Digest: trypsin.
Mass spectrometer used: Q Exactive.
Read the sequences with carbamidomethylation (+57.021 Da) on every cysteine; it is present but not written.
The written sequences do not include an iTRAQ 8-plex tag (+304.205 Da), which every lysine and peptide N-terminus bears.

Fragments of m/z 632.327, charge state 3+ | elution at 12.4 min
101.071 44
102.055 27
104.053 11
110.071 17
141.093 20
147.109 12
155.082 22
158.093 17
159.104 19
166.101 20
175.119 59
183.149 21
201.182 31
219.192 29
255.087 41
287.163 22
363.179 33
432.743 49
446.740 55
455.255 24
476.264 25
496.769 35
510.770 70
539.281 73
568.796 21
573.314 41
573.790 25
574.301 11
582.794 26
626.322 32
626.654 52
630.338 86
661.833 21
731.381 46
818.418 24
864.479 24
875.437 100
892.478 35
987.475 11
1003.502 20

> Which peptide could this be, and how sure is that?
RGSTGEQGSTGPLGMR (0.99)

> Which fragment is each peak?
101.071 = imm. Q | 102.055 = imm. E | 104.053 = imm. M | 155.082 = internal GP | 158.093 = y1-NH3 | 175.119 = y1 | 287.163 = y5++ | 363.179 = y3 | 446.740 = b6++ | 476.264 = y4 | 510.770 = b7++ | 539.281 = b8++ | 573.314 = y5 | 573.790 = b9-H2O++ | 582.794 = b9++ | 626.322 = prec-H2O+++ | 626.654 = prec-NH3+++ | 630.338 = y6 | 661.833 = b11++ | 731.381 = y7 | 818.418 = y8 | 864.479 = a6 | 875.437 = y9 | 892.478 = b6 | 1003.502 = y10

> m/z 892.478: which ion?
m/z: 892.478 | Ion: b6 | Description: the first 6 residues (RGSTGE), charge 1+

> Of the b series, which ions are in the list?
b6, b7, b8, b9 and b11.

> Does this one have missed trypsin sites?
Yes: after R1 (1 in all).